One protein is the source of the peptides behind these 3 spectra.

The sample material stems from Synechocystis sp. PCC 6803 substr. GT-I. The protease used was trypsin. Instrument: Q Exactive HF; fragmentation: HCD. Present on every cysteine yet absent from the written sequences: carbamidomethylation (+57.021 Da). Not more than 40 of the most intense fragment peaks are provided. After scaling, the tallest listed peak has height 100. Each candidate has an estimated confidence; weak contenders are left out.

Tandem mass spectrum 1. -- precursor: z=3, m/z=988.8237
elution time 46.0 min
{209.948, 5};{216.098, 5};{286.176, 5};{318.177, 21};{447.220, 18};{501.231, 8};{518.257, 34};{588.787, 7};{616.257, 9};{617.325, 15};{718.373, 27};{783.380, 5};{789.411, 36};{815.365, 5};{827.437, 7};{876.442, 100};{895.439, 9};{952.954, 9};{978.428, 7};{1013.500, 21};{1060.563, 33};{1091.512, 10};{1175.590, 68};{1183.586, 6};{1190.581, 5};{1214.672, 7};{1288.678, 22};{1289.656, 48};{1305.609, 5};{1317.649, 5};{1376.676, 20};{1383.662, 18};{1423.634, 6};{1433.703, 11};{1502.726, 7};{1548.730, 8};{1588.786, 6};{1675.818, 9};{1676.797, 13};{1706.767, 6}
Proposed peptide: VVSQADARGEYLSGS[Formyl]QLDALSATVAEGNK
Probability: 90%
Matched peaks: {"y3": 318.177, "y4": 447.220, "y5": 518.257, "y6": 617.325, "y7": 718.373, "y8": 789.411, "y9": 876.442, "y11": 1060.563, "y12": 1175.590, "y13": 1288.678, "y16": 1588.786, "y17": 1675.818, "y27^2+": 1383.662, "b3": 286.176, "b8": 827.437, "b10": 1013.500, "b11^2+": 588.787, "b12": 1289.656, "b13": 1376.676, "b14": 1433.703, "b15": 1548.730, "b16": 1676.797, "b17^2+": 895.439, "b18^2+": 952.954, "y5-NH3": 501.231, "internal-SQ": 216.098}

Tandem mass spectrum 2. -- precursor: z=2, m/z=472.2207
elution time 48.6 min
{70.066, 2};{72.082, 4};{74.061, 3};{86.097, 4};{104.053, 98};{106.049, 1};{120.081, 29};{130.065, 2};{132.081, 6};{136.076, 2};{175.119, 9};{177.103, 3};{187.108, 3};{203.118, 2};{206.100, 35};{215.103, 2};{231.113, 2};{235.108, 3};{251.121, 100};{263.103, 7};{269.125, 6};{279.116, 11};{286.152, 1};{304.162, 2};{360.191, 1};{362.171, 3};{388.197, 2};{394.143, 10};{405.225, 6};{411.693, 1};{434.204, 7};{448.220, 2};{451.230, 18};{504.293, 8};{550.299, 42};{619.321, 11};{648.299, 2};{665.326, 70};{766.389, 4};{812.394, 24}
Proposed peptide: MFDVFT[Formyl]R
Probability: 90%
Matched peaks: {"y1": 175.119, "y2": 304.162, "y3": 451.230, "y4": 550.299, "y5": 665.326, "y6": 812.394, "b2": 279.116, "b3": 394.143, "y2-H2O": 286.152, "y3-NH3": 434.204, "y5-NH3": 648.299, "a2": 251.121, "internal-DV-CO": 187.108, "internal-DV": 215.103, "internal-FD-CO": 235.108, "internal-FD": 263.103, "internal-FDV": 362.171, "V immonium": 72.082, "M immonium": 104.053, "F immonium": 120.081}

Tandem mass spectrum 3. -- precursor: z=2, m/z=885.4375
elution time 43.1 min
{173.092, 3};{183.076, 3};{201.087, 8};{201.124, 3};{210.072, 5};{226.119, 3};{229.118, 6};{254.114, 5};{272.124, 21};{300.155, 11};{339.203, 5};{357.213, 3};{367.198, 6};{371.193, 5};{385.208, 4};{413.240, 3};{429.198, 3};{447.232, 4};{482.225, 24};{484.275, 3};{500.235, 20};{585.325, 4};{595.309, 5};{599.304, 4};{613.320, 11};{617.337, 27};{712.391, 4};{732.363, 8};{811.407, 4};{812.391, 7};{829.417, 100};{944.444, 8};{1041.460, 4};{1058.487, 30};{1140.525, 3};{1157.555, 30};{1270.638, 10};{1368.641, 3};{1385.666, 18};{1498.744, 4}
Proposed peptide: EAALDIVNDPNGITRGD
Probability: 99%
Matched peaks: {"y7": 732.363, "y8": 829.417, "y9": 944.444, "y10": 1058.487, "y11": 1157.555, "y12": 1270.638, "y13": 1385.666, "y14": 1498.744, "b2": 201.087, "b3": 272.124, "b4": 385.208, "b5": 500.235, "b6": 613.320, "b7": 712.391, "y8-H2O": 811.407, "y8-NH3": 812.391, "y10-NH3": 1041.460, "y11-NH3": 1140.525, "y13-NH3": 1368.641, "b2-H2O": 183.076, "b3-H2O": 254.114, "b4-H2O": 367.198, "b5-H2O": 482.225, "b6-H2O": 595.309, "a2": 173.092, "a4": 357.213, "a6": 585.325, "internal-LD-CO": 201.124, "internal-LD": 229.118, "internal-ALD": 300.155, "internal-AALD": 371.193, "internal-ALDI": 413.240}

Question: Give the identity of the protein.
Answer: C-phycocyanin beta subunit (cpcB, Q54714).

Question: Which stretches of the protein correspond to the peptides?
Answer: MFDVFTR (1-7), VVSQADARGEYLSGSQLDALSATVAEGNK (8-36), EAALDIVNDPNGITRGD (136-152).

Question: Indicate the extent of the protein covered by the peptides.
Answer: A total of 53 of 172 residues (31%).